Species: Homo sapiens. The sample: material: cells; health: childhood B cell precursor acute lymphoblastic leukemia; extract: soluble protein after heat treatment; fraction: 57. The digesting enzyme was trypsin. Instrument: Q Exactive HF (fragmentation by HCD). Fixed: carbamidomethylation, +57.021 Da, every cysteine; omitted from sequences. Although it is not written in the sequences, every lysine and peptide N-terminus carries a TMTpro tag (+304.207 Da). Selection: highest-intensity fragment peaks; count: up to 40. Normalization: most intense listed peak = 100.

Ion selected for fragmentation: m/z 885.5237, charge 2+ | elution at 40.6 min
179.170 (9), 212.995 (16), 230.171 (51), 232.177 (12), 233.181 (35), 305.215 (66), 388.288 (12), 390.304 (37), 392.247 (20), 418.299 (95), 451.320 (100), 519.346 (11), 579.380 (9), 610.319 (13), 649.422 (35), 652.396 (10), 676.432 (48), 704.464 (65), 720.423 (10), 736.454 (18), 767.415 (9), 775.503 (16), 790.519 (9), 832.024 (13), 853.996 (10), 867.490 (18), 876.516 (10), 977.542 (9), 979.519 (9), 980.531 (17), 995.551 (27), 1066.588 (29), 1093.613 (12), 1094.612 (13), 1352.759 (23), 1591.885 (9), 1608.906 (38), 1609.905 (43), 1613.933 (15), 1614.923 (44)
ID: LTSNFQAPGVK
Probability: 99%
Theoretical neutral mass: 1769.0333 Da; Cleavages seen: 7 of 10; Species: Homo sapiens; Cleavage: one end was not made by the enzyme; Order taken from the database: S3-N4, P8-V10
Fragment assignments:
179.170 9 none
212.995 16 none
230.171 51 none
232.177 12 none
233.181 35 none
305.215 66 tag ion
388.288 12 none
390.304 37 a1
392.247 20 none
418.299 95 b1
451.320 100 y1
519.346 11 b2
579.380 9 none
610.319 13 none
649.422 35 none
652.396 10 none
676.432 48 none
704.464 65 y4
720.423 10 b4
736.454 18 none
767.415 9 none
775.503 16 y5
790.519 9 none
832.024 13 none
853.996 10 none
867.490 18 b5
876.516 10 precursor-H2O 2+
977.542 9 b6-H2O
979.519 9 none
980.531 17 none
995.551 27 b6
1066.588 29 b7
1093.613 12 none
1094.612 13 none
1352.759 23 y10
1591.885 9 none
1608.906 38 none
1609.905 43 none
1613.933 15 none
1614.923 44 none